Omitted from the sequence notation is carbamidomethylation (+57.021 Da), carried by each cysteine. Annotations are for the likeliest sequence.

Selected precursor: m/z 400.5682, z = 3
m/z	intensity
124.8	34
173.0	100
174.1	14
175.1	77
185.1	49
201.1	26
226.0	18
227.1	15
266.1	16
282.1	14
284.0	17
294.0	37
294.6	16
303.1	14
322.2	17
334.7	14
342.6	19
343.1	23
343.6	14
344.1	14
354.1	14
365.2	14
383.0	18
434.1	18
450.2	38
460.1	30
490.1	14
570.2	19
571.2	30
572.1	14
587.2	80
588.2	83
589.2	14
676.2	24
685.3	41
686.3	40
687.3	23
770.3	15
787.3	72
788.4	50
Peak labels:
y1 +R	175.1
y2 +F	322.2
y3 +Q	450.2
y4 +H	587.2
y6 +TV	787.3
y4-NH3	570.2
y6-NH3	770.3
b3-H2O	282.1
a2	185.1
Peptide: LVSITVHQFR
ID confidence: firm, 99%
Modified residues: none
Share of listed intensity explained: 32%
Bond coverage: 5 of 9
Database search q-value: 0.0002
Species: Trichodesmium erythraeum
Measured neutral mass: 1198.683 Da

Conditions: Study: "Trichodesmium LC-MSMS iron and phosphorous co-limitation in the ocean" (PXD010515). The analysed material came from Trichodesmium erythraeum IMS101. Experimental condition: strain: IMS101. The peptides come from proteins digested with trypsin. The data come from Orbitrap Fusion. Fragments were measured at unit resolution, so match them within 0.5 m/z.